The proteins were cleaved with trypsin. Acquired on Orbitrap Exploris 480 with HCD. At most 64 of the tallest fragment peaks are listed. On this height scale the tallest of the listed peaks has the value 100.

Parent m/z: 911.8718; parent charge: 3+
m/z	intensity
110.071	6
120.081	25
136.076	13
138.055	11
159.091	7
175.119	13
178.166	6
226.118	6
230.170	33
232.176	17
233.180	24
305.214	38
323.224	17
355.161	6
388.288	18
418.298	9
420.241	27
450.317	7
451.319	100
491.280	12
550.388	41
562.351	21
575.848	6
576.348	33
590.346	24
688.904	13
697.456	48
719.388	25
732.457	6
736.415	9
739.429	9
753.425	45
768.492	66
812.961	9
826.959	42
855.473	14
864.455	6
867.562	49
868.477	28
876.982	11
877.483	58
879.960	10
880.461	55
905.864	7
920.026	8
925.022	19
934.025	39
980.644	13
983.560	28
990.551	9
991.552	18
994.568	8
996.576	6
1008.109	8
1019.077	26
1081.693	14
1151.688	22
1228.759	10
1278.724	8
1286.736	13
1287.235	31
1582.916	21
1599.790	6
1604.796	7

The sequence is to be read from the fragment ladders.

The uncharged mass of the precursor at m/z 911.8718 (3+) is 2732.594 Da.

y series | from C-terminus | start H2O + H+ (19.018):
y1 451.319: +432.301 = K(+304.21)
y2 550.388: +99.069 = V
y3 697.456: +147.068 = F
y4 768.492: +71.036 = A
y5 867.562: +99.070 = V
y6 980.644: +113.082 = L/I
y7 1081.693: +101.049 = T
y8 1228.759: +147.066 = F
y? 1582.916: +354.157 = an open gap
Step from the final y ion to the whole peptide (MH+): 1150.68 = an open gap

For the b series, read from the N-terminus and start from a proton (1.007):
b1 420.241: +419.234 = D with the terminal +304.21
b2 491.280: +71.039 = A
b3 590.346: +99.066 = V
b4 719.388: +129.042 = E
b5 1151.688: +432.300 = K(+304.21)

Combined: [TMTpro]-DAVEK[TMTpro][354.157 Da]FTLVAFVK[TMTpro]. These steps give only the mass of each gap. L stands for leucine or isoleucine, which have the same mass.

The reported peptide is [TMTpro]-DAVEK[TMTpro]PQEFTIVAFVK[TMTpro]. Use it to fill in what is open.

Gap 354.157 -> PQE (354.154)
Calculated mass 2732.593 Da; observed 2732.594 Da.

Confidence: near certain
Matched peaks: {"120.081": "immonium F", "226.118": "internal PQ", "305.214": "tag ion", "355.161": "internal PQE", "420.241": "b1", "451.319": "y1", "491.280": "b2", "550.388": "y2", "562.351": "a3", "576.348": "b5++", "590.346": "b3", "688.904": "b7++", "697.456": "y3", "719.388": "b4", "732.457": "internal AVEK[TMTpro]", "753.425": "b8++", "768.492": "y4", "826.959": "b9++", "867.562": "y5", "868.477": "b10-H2O++", "877.483": "b10++", "905.864": "precursor-H2O+++", "925.022": "b11-H2O++", "934.025": "b11++", "980.644": "y6", "983.560": "b12++", "1008.109": "y12++", "1019.077": "b13++", "1081.693": "y7", "1151.688": "b5", "1228.759": "y8", "1582.916": "y11"}